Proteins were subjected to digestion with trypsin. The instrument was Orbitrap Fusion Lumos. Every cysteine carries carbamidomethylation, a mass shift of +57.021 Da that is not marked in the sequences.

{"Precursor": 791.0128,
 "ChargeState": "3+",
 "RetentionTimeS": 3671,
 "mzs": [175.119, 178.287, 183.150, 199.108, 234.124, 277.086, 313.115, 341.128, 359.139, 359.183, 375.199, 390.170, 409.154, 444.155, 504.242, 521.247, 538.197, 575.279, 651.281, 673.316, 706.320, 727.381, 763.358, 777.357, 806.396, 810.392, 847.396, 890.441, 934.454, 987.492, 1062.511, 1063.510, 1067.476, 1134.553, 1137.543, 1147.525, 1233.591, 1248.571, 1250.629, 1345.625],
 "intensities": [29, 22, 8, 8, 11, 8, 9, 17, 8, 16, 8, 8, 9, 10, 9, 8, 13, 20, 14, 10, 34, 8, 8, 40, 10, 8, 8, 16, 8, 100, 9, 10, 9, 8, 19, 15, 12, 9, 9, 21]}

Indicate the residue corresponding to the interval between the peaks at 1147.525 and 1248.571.
Taking the difference yields 101.046, in agreement with threonine (T), residue mass 101.048.

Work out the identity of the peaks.
175.119 -> y1; 375.199 -> y3; 504.242 -> y4; 575.279 -> y5; 706.320 -> y6; 777.357 -> y7; 890.441 -> y8; 987.492 -> y9; 1147.525 -> y10; 1248.571 -> y11; 1345.625 -> y12; 673.316 -> y12^2; 313.115 -> b3-H2O; 444.155 -> b4-H2O; 199.108 -> int(PT); 341.128 -> int(PTC-H2O); 359.139 -> int(PTC)

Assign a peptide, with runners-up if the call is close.
ENSMACVSFPTCPLAMAEAER
Conf.: 0.99

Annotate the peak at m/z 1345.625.
m/z 1345.625, ion y12, the last 12 residues (PTCPLAMAEAER), charge 1+.